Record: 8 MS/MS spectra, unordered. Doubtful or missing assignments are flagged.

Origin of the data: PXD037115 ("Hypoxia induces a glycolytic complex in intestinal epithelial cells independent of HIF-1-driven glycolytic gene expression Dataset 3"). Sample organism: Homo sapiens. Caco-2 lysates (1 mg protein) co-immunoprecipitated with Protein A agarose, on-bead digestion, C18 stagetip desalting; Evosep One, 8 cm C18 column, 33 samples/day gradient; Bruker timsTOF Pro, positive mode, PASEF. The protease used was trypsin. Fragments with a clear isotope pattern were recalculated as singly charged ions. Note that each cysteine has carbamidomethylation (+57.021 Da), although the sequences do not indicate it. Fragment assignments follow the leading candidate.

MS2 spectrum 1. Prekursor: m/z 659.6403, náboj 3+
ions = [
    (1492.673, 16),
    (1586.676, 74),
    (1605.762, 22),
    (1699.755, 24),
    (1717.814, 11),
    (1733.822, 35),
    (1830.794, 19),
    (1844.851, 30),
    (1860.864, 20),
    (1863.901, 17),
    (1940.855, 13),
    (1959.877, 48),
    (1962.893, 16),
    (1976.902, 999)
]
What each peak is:
- y12, 1492.673
- y13, 1605.762
- y14, 1733.822
- b13, 1586.676
- b14, 1699.755
- b15, 1830.794
- y15-NH3, 1844.851
- precursor, 1976.902
Best candidate: DQQLEALQQEHLDLMK with a calcium ion in place of two protons (+37.947 Da); the site is not settled (40%)

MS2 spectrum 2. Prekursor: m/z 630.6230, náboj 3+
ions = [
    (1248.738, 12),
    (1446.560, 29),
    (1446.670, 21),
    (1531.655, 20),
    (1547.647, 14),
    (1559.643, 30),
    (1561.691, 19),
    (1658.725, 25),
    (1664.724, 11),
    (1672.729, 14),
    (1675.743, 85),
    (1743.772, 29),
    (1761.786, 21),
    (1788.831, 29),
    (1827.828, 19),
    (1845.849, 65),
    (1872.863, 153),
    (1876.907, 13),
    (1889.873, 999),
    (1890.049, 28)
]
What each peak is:
- y11, 1446.670
- y12, 1561.691
- y13, 1675.743
- y14, 1788.831
- b11, 1446.560
- b12, 1559.643
- b13, 1672.729
- b14, 1743.772
- y13-NH3, 1658.725
- a12, 1531.655
- precursor, 1889.873
Best candidate: TLNDMRQEYEQLIAK plus a calcium ion in place of two protons (+37.947 Da), site not determined (90%)
From protein: Keratin, type I cytoskeletal 9 (KRT9, P35527)

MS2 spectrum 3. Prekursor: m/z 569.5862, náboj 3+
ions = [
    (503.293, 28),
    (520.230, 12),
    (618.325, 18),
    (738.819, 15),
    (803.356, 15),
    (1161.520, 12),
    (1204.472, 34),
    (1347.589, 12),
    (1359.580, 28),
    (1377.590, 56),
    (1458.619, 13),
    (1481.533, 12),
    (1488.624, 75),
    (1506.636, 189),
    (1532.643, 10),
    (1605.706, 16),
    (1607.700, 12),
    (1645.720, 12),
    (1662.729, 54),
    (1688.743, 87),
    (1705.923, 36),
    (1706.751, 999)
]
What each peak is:
- y4, 503.293
- y5, 618.325
- y12, 1377.590
- y13, 1506.636
- y14, 1605.706
- y14++, 803.356
- b11, 1204.472
- b14, 1532.643
- y12-H2O, 1359.580
- y13-H2O, 1488.624
- precursor, 1706.751
Best candidate: TVESEAASYLDQISR with a calcium ion in place of two protons (+37.947 Da) (unlocalised) (40%)

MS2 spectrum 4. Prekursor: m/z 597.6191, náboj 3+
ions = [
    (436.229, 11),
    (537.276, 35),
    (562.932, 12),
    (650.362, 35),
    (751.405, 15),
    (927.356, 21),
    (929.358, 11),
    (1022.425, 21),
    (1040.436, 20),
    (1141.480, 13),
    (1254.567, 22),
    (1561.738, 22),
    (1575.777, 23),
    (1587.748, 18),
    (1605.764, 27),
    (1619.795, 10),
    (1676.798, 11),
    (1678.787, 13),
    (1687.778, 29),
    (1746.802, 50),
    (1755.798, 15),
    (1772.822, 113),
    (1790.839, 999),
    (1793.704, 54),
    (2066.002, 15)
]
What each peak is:
- y3, 436.229
- y4, 537.276
- y5, 650.362
- y6, 751.405
- y13, 1605.764
- y14, 1676.798
- b8, 927.356
- b9, 1040.436
- b10, 1141.480
- b11, 1254.567
- y13-H2O, 1587.748
- b9-H2O, 1022.425
- precursor, 1790.839
Best candidate: NASEMIDKLTLTFNR + a calcium ion in place of two protons (+37.947 Da) (site open) (90%)
From protein: ATP synthase F(1) complex subunit gamma, mitochondrial (ATP5F1C, P36542)

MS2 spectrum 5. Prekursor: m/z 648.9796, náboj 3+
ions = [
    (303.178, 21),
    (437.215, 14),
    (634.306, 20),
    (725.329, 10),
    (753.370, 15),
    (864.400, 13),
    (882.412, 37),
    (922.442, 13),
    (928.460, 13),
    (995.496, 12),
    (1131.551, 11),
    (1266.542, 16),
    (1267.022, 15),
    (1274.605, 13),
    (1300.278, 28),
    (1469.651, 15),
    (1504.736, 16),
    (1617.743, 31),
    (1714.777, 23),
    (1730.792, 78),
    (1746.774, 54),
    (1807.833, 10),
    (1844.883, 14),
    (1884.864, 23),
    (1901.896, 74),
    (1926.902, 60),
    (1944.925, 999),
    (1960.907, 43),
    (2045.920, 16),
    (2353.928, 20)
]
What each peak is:
- y3, 437.215
- y6, 753.370
- y7, 882.412
- y8, 995.496
- y14, 1730.792
- y15++, 922.442
- y7-H2O, 864.400
- precursor, 1944.925
Best candidate: TLNDELEIIEGMKFDR with a sodium ion in place of a proton (+21.982 Da) (unlocalised) (40%)

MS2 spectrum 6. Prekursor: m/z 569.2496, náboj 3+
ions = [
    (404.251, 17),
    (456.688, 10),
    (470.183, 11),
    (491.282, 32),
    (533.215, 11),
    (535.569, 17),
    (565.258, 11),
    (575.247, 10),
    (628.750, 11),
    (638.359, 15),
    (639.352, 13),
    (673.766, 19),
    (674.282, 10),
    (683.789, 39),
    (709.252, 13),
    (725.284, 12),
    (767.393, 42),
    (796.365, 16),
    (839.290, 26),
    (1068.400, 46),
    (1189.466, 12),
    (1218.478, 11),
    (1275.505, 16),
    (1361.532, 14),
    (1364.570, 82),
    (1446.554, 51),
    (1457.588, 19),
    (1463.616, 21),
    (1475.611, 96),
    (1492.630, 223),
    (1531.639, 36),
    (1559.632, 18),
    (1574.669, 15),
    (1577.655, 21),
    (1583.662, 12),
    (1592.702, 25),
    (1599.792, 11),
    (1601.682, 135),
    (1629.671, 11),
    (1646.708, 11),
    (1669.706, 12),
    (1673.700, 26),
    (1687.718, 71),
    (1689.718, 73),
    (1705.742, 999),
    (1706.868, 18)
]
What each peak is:
- y4, 404.251
- y5, 491.282
- y6, 638.359
- y7, 767.393
- y12, 1364.570
- y13, 1492.630
- y14++, 796.365
- b6, 709.252
- b9, 1068.400
- b13, 1446.554
- b14, 1559.632
- y12-NH3++, 674.282
- y13-NH3, 1475.611
- y14-NH3, 1574.669
- a14, 1531.639
- precursor, 1705.742
Best candidate: NVQAEEMVEFSSGLK and a calcium ion in place of two protons (+37.947 Da), position not fixed by the fragments (90%)
From protein: ATP synthase F(1) complex subunit alpha, mitochondrial (ATP5F1A, P25705)

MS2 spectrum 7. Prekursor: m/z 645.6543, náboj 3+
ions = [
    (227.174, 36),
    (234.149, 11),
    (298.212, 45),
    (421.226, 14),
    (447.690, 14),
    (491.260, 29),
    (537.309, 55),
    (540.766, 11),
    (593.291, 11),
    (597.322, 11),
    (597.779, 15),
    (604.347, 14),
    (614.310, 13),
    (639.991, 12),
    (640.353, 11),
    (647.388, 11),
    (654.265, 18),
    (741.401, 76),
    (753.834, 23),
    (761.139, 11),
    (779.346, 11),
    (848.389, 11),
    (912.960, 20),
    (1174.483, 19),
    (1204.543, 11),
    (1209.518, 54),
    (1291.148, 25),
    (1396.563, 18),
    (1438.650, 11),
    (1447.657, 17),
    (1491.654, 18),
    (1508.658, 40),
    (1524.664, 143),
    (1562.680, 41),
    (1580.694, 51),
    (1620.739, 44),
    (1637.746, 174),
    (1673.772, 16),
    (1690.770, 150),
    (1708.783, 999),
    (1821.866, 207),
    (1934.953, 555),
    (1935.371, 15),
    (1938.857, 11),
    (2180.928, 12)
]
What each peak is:
- y4, 491.260
- y5, 604.347
- y6, 741.401
- y7++, 447.690
- y10, 1209.518
- y13, 1524.664
- y14, 1637.746
- y15, 1708.783
- y16, 1821.866
- b2, 227.174
- b3, 298.212
- y11-NH3++, 654.265
- y13-H2O++, 753.834
- y15-H2O, 1690.770
- precursor, 1934.953
Best candidate: LIALSIDSVEDHLAWSK and a calcium ion in place of two protons (+37.947 Da), position not fixed by the fragments (90%)
From protein: Peroxiredoxin-6 (PRDX6, P30041)

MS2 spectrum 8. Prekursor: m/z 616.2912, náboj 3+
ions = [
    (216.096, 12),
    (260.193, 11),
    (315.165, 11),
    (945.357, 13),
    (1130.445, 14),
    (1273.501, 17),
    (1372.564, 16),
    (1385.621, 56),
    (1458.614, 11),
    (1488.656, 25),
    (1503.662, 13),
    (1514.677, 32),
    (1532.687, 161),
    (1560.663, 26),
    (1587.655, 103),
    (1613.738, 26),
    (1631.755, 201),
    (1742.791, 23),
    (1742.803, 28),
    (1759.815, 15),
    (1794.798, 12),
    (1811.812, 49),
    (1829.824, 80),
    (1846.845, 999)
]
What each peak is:
- y2, 260.193
- y13, 1385.621
- y14, 1532.687
- y15, 1631.755
- y16, 1759.815
- b2, 216.096
- b3, 315.165
- b9, 945.357
- b11, 1130.445
- b14, 1458.614
- b15, 1587.655
- y14-H2O, 1514.677
- y15-H2O, 1613.738
- y16-NH3, 1742.791
- precursor, 1846.845
Best candidate: SQVFSTAADGQTQVEIK + a potassium ion in place of a proton (+37.956 Da) (site open) (90%)
From protein: Stress-70 protein, mitochondrial (HSPA9, P38646)